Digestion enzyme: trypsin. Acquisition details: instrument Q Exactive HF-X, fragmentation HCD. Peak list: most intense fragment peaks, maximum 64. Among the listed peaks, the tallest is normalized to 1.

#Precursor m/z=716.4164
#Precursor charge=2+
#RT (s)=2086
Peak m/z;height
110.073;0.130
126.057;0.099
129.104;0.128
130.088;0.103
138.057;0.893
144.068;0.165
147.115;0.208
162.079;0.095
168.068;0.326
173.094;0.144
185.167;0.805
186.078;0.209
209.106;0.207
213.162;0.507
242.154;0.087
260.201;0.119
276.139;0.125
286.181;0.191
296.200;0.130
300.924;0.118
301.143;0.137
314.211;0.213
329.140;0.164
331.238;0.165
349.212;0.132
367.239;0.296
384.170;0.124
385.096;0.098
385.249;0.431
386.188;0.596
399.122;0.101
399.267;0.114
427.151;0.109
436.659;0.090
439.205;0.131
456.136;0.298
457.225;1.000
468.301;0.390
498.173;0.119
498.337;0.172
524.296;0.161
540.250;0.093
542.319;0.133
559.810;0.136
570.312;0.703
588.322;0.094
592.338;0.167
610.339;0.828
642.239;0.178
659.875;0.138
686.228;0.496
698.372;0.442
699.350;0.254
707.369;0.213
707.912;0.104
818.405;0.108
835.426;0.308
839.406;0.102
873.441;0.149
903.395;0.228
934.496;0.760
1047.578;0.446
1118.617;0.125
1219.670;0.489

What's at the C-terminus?
K, lysine.

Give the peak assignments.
{"610.339": "y11++", "185.167": "a2", "934.496": "y8", "213.162": "b2", "1219.670": "y11", "1047.578": "y9", "385.249": "b4", "835.426": "y7", "367.239": "b4-H2O", "314.211": "b3", "707.369": "y6", "147.115": "y1", "286.181": "internal-TAI", "498.337": "b5", "592.338": "y5", "524.296": "y9++", "173.094": "internal-TA", "659.875": "y12++", "559.810": "y10++", "542.319": "b10++", "349.212": "y3", "296.200": "b3-H2O", "129.104": "y1-H2O", "1118.617": "y10", "818.405": "y7-NH3", "707.912": "parent-NH3++", "130.088": "y1-NH3"}

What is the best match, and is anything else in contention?
LVTAIVQDKDTTK
Match confidence: 99%

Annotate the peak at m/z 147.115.
m/z 147.115 is labelled y1, which refers to the last residue (K), charge 1+.

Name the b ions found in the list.
b2, b3, b4, b5 and b10.

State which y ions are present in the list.
y1, y3, y5, y6, y7, y8, y9, y10, y11 and y12.

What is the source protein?
Cyclic-di-AMP receptor (C122C_1511, A0A9Q3SWJ5, Leuconostoc gasicomitatum), residues 3 to 15.